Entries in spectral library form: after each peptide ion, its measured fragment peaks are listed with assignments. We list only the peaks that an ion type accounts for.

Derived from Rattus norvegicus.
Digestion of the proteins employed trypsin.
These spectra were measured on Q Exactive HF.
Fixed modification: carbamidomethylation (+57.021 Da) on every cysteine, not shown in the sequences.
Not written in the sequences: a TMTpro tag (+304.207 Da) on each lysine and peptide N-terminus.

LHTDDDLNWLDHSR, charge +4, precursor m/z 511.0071
110.071	38	imm H
159.092	58	imm W
175.119	9	y1+
200.108	4	y3++
253.093	6	DH internal
262.151	8	y2+
305.214	4	whole tag
346.088	4	DDD internal
390.303	7	a1+
399.210	39	y3+
418.298	28	b1+
447.136	4	TDDD internal
497.209	4	y4-NH3+
514.236	42	y4+
527.362	7	a2+
555.357	17	b2+
627.320	27	y5+
656.405	6	b3+
771.431	9	b4+
796.373	7	y6-NH3+
813.399	14	y6+
868.448	5	b5-H2O+
886.458	14	b5+
927.443	6	y7+
983.475	28	b6-H2O+
1001.485	100	b6+
1086.574	8	a7+
1096.558	12	b7-H2O+
1114.569	14	b7+
1210.599	9	b8-H2O+
1228.612	23	b8+
Chance of being right: 99%

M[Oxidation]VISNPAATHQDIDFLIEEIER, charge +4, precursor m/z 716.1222
110.071	19	imm H
120.081	52	imm F
175.119	24	y1+
417.245	18	y3+
546.288	35	y4+
657.319	12	y5-H2O+
675.331	100	y5+
788.415	99	y6+
865.476	10	b5+
901.500	24	y7+
1048.567	23	y8+
1163.594	23	y9+
1276.680	12	y10+
1342.712	8	b10+
1391.706	19	y11+
1470.771	9	b11+
1519.764	15	y12+
1521.799	15	b12-CH4SO+
1585.796	23	b12+
1656.824	14	y13+
1698.881	10	b13+
1749.908	49	b14-CH4SO+
1796.883	18	b14-NH3+
1813.907	93	b14+
1896.979	11	b15-CH4SO+
1932.977	17	a15+
1960.976	29	b15+
1996.998	11	y17+
Chance of being right: 99%